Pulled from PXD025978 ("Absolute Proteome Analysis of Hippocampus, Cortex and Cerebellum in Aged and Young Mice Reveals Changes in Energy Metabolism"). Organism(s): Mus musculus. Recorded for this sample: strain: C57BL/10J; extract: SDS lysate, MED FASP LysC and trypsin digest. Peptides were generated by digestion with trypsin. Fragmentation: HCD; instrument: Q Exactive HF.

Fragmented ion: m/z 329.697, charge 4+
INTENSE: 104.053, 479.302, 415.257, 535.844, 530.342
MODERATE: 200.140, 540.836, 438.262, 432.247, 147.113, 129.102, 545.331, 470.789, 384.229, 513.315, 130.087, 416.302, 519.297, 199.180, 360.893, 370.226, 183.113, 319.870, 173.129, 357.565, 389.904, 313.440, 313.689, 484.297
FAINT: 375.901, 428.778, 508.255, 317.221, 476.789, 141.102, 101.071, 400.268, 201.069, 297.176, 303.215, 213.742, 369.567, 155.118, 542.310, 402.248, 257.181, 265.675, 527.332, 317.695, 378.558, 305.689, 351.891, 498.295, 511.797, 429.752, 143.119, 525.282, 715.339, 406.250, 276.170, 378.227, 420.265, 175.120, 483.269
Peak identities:
147.113: y1
303.215: y2
416.302: y3
530.342: y4
265.675: y4²⁺
428.778: y7²⁺
479.302: y8²⁺
319.870: y8³⁺
535.844: y9²⁺
357.565: y9³⁺
129.102: y1-H2O
130.087: y1-NH3
200.140: y3-NH3²⁺
513.315: y4-NH3
420.265: y7-NH3²⁺
470.789: y8-NH3²⁺
527.332: y9-NH3²⁺
104.053: imm(M)
Sequences that fit:
* MNLTRGINLRK: secure
Mods: none
Share of listed intensity explained: 50%
Cleavages seen: 7 of 10
Protein match: 26S proteasome regulatory subunit 8 (Psmc5, P62196)
Location: 336-346
Observed mass: 1314.759 Da
Order not shown by the fragments: M1-N2, R5-I7